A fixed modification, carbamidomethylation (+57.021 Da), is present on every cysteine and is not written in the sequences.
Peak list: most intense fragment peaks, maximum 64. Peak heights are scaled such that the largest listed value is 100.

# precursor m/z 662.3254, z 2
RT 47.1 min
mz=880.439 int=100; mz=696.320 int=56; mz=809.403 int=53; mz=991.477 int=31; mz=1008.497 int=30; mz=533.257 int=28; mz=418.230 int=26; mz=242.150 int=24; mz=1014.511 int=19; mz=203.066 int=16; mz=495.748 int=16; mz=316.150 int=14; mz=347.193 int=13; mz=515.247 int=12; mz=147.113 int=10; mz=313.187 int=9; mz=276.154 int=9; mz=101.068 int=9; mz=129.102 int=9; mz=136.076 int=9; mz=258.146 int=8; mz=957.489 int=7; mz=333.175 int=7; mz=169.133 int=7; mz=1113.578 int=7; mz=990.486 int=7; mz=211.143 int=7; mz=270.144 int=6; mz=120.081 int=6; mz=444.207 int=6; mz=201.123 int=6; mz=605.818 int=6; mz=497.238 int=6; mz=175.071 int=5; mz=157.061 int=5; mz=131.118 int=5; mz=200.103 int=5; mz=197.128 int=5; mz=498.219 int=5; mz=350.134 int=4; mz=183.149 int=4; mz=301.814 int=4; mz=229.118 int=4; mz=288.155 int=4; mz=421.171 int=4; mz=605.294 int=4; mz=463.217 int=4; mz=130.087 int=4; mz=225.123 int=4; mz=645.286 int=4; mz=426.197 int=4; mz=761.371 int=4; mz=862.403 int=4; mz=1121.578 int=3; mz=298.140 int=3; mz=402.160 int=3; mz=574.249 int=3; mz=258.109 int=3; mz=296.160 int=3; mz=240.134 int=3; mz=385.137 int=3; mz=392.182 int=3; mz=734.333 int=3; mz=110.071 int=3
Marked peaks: 147.11 (y1) | 276.15 (y2) | 347.19 (y3) | 418.23 (y4) | 533.26 (y5) | 696.32 (y6) | 809.40 (y7) | 880.44 (y8) | 1008.50 (y9) | 1121.58 (y10) | 203.07 (b2) | 316.15 (b3) | 444.21 (b4) | 515.25 (b5) | 129.10 (y1-H2O) | 130.09 (y1-NH3) | 258.15 (y2-H2O) | 990.49 (y9-H2O) | 991.48 (y9-NH3) | 495.75 (y9-H2O^2) | 298.14 (b3-H2O) | 426.20 (b4-H2O) | 497.24 (b5-H2O) | 498.22 (b5-NH3) | 175.07 (a2) | 288.16 (a3) | 200.10 (int(QA)) | 201.12 (int(DI-CO)) | 229.12 (int(DI)) | 242.15 (int(IQ)) | 258.11 (int(DAA)) | 313.19 (int(IQA)) | 350.13 (int(YDA)) | 392.18 (int(LYD)) | 421.17 (int(YDAA)) | 463.22 (int(ALYD)) | 136.08 (imm(Y))
Rank 1: SDIQALYDAAEK
Certainty: firm
Close rivals: none
Formula: C57H90N14O22
Mass error: +0.6 ppm
Explained intensity: 79%
Protein's organism: Sordaria macrospora
Measured neutral mass: 1322.636 Da
Order not fixed by the main ion series: S1-D2

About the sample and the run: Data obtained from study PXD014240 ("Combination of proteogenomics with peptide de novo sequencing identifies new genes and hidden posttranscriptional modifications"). The sample was obtained from Sordaria macrospora. Conditions of this sample: strain: R19027 (wild type); genotype: wild type; genome: PRJNA391581; material: mycelium; time: 7 days; medium: BMM liquid medium; method: trypsin digestion, pH 8. The digesting enzyme was trypsin.